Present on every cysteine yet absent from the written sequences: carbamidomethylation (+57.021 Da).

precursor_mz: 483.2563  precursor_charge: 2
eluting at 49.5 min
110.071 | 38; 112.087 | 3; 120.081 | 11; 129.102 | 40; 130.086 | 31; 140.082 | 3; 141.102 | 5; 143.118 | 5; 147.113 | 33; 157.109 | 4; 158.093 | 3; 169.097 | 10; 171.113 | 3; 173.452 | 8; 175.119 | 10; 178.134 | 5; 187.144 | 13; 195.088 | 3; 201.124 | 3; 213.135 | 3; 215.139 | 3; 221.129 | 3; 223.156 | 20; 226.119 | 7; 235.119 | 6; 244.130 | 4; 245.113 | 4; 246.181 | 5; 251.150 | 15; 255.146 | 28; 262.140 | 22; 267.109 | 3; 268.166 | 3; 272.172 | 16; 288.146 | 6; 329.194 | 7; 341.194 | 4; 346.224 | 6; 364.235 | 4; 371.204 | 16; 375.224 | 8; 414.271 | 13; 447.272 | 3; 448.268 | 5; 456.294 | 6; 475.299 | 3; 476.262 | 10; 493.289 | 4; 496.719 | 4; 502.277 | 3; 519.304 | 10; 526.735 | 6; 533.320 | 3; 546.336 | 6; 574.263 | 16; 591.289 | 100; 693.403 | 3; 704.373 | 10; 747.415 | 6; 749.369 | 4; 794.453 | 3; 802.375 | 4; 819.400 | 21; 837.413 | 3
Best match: RTAFDLDK
Certainty: very strong
Alternative assignments: n/a
Formula: C42H68N12O14
Theoretical neutral mass: 964.4978 Da
Error: +0.3 ppm
Cleavages seen: 5 of 7
Taxon: Fusobacterium nucleatum
Residues the ladder does not order: R1-A3
Assignments: 112.087 (Imm-R-NH3); 120.081 (Imm-F); 129.102 (y1-H2O); 130.086 (y1-NH3); 147.113 (y1); 244.130 (y2-H2O); 245.113 (y2-NH3); 262.140 (y2); 329.194 (b3); 375.224 (y3); 448.268 (a4); 476.262 (b4); 574.263 (b5-NH3); 591.289 (b5); 704.373 (b6); 802.375 (b7-NH3); 819.400 (b7)

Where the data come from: The sample under study is from Fusobacterium nucleatum subsp. nucleatum ATCC 23726. Sample details: strain: ATCC 23726; material: cells; genome: NZ_CP028109.1. Proteins were digested with trypsin. Fragmentation: HCD; instrument: Orbitrap Fusion.